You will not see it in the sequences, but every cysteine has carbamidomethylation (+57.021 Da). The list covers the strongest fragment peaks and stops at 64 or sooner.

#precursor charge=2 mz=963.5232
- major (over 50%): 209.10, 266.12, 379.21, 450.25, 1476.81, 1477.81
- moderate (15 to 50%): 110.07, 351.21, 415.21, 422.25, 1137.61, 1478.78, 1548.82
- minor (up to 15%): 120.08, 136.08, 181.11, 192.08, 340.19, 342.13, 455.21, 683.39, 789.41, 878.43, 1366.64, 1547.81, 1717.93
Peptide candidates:
#1 AHGLAPEIPEDLYFLIK (probable, 90%)
Elemental formula: C92H140N20O25 | Intensity explained: 86% | Cleavages seen: 5 of 16 | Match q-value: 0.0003 | Order not fixed by the main ion series: A1-H2, P6-I8, P9-K17
Matched peaks: 1137.61 is y9; 1476.81 is y12 +PEI; 1717.93 is y15 +GLA; 209.10 is b2 +AH; 266.12 is b3 +G; 379.21 is b4 +L; 450.25 is b5 +A; 789.41 is b8 +PEI; 181.11 is a2; 351.21 is a4; 422.25 is a5; 340.19 is int PEI; 342.13 is int PED; 455.21 is int IPED; 110.07 is immonium H; 120.08 is immonium F; 136.08 is immonium Y; 1477.81 is y12+i

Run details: Proteolytic enzyme: trypsin. The experiment used Q Exactive as its mass spectrometer.